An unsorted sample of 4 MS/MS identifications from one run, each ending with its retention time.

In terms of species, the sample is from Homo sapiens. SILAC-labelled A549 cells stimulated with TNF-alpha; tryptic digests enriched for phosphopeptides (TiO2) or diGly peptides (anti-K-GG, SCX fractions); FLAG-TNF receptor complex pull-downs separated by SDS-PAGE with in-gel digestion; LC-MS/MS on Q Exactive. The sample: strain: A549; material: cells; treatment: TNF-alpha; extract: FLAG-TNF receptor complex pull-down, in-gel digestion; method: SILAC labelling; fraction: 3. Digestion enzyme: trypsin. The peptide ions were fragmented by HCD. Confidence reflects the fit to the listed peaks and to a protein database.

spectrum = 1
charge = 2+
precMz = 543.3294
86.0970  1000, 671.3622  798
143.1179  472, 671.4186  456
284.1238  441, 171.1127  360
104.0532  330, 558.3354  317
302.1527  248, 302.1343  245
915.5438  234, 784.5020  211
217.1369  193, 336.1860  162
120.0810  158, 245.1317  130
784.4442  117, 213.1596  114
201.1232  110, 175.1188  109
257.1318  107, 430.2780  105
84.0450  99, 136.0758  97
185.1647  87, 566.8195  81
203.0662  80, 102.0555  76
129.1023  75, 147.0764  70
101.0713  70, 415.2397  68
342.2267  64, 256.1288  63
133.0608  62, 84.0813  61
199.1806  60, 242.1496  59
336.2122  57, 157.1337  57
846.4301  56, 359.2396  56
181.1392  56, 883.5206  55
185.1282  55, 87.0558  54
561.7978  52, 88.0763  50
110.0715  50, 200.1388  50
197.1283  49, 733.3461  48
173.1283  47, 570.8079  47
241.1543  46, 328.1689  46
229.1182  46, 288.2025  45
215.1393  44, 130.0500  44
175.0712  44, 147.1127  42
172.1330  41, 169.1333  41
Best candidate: AVMLIQAAIR
Assignment confidence: 0.99
Ion assignments:
86.0970,immonium L/I
143.1179,a2
671.4186,y6
171.1127,b2
104.0532,immonium M
558.3354,y5
302.1527,b3
915.5438,y8
784.5020,y7
217.1369,int ML-28
245.1317,int ML
175.1188,y1
430.2780,y4
84.0450,immonium Q-17
101.0713,immonium Q
415.2397,b4
242.1496,int IQ
336.2122,y6(2+)
157.1337,int AI-28
359.2396,y3
185.1282,int AI
288.2025,y2
Elution time: 63.7 minutes

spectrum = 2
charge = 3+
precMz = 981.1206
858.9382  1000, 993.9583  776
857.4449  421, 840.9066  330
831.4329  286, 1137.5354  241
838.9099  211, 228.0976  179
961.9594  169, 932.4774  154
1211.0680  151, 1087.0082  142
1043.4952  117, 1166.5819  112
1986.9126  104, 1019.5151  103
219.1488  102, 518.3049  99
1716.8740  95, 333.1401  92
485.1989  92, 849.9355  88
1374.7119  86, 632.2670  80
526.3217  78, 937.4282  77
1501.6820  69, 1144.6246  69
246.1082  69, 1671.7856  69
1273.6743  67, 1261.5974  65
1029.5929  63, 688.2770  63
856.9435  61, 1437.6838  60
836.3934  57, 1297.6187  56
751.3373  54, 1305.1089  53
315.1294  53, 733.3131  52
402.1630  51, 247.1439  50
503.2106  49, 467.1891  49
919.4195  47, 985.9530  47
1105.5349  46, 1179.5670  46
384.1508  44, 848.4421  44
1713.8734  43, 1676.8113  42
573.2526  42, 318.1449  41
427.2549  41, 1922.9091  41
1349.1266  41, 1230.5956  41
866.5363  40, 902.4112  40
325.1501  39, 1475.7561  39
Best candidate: SSASSTFTSVPSMGIGM(ox)MFSTPTDNTKR
Assignment confidence: 0.90
Alternative assignments: SSASSTFTSVPSMGIGMM(ox)FSTPTDNTKR (0.05)
The doubt is over which residue is modified.
Ion assignments for the leading candidate:
993.9583,y18(2+)
831.4329,y7
1137.5354,y21(2+)
228.0976,b3-18
961.9594,y18-64(2+)
932.4774,y8
1211.0680,y22(2+)
1087.0082,y20(2+)
1043.4952,y19(2+)
1166.5819,y10
1986.9126,y18
1019.5151,y9
518.3049,y4
333.1401,b4
937.4282,b10-18
1501.6820,y13
246.1082,b3
1671.7856,y15
1261.5974,y23(2+)
1437.6838,y13-64
836.3934,y15(2+)
1297.6187,y11
751.3373,y13(2+)
1305.1089,y24(2+)
315.1294,b4-18
402.1630,b5-18
503.2106,b6-18
1105.5349,y21-64(2+)
1922.9091,y18-64
Elution time: 81.5 minutes

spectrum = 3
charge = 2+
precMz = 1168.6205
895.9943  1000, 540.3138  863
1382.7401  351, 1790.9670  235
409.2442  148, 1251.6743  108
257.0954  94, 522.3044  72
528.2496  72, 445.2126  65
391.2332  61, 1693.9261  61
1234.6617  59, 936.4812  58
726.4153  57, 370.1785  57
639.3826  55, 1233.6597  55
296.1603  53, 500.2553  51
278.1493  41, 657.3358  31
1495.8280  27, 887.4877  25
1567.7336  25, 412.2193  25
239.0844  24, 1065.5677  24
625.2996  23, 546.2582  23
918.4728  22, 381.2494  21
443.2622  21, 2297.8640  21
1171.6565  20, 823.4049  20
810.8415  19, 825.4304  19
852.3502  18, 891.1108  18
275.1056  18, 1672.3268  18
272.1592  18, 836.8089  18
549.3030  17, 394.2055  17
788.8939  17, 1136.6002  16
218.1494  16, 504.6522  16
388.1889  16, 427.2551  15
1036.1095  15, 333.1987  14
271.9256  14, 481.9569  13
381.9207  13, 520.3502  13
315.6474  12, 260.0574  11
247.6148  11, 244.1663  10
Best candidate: (ac)-MTLGTPPTLPNFNALSVPPAGAK
Assignment confidence: 0.99
Ion assignments:
895.9943,y18(2+)
540.3138,y6
1382.7401,y14
1790.9670,y18
409.2442,int PPTL
257.0954,b2-18
528.2496,b5-18
445.2126,b4
1693.9261,y17
936.4812,b9-18
726.4153,y8
370.1785,b3-18
639.3826,y7
296.1603,int TPP
278.1493,int TPP-18
657.3358,int PNFNAL
1495.8280,y15
887.4877,y18-17(2+)
625.2996,b6-18
546.2582,b5
443.2622,y5
1171.6565,y12
823.4049,b8-18
275.1056,b2
272.1592,int TLG
394.2055,int PPAGA
218.1494,y2
388.1889,b3
Elution time: 104.2 minutes

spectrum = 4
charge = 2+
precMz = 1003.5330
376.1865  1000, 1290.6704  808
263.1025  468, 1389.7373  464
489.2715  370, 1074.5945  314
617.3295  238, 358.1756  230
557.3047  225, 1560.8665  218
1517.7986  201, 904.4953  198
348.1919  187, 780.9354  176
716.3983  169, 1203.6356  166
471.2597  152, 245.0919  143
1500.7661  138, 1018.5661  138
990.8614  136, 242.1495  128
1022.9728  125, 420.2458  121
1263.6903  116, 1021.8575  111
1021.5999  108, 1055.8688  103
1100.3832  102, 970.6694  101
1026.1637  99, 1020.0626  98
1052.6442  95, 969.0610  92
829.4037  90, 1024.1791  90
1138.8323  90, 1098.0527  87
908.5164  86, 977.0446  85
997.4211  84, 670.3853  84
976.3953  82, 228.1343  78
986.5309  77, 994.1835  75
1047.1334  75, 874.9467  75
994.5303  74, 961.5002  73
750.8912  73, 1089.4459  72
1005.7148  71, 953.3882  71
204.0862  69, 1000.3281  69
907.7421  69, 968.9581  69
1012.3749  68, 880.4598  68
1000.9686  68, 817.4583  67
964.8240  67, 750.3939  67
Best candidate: (ac)-YGLLQVSEGLSFLHSSVK
Assignment confidence: 0.99
Ion assignments:
376.1865,b3
1290.6704,y12
263.1025,b2
1389.7373,y13
489.2715,b4
1074.5945,y10
617.3295,b5
358.1756,b3-18
557.3047,y5
1517.7986,y14
904.4953,y8
348.1919,a3
716.3983,b6
1203.6356,y11
471.2597,b4-18
245.0919,b2-18
1500.7661,y14-17
242.1495,int LQ
420.2458,y4
670.3853,y6
228.1343,int QV
994.5303,precursor-18(2+)
750.8912,y14-17(2+)
817.4583,y7
750.3939,y14-18(2+)
Elution time: 108.2 minutes